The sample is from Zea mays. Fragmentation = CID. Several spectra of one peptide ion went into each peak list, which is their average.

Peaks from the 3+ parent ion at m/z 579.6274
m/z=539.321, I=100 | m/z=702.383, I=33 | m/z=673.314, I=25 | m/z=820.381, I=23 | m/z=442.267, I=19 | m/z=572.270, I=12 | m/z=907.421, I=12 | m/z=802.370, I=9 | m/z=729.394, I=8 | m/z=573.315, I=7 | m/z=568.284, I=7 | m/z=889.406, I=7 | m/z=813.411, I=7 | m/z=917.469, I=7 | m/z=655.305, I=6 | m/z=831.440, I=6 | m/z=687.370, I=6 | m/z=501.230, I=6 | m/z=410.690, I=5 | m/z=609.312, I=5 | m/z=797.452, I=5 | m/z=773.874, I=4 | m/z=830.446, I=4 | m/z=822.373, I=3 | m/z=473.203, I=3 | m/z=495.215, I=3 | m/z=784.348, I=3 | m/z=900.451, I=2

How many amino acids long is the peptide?
Residue count: 15.

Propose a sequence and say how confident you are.
PM[+15.9949]VVETFSQYPPLGR (prob. 99%)

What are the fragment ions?
y5 = 539.32, y6 = 702.38, b6 = 673.31, b7 = 820.38, y4 = 442.27, b5 = 572.27, b8 = 907.42, b7-H2O = 802.37, b8-H2O = 889.41, y7-NH3 = 813.41, y8 = 917.47, b6-H2O = 655.31, b6-CH4SO = 609.31, y7 = 830.45, y8-NH3 = 900.45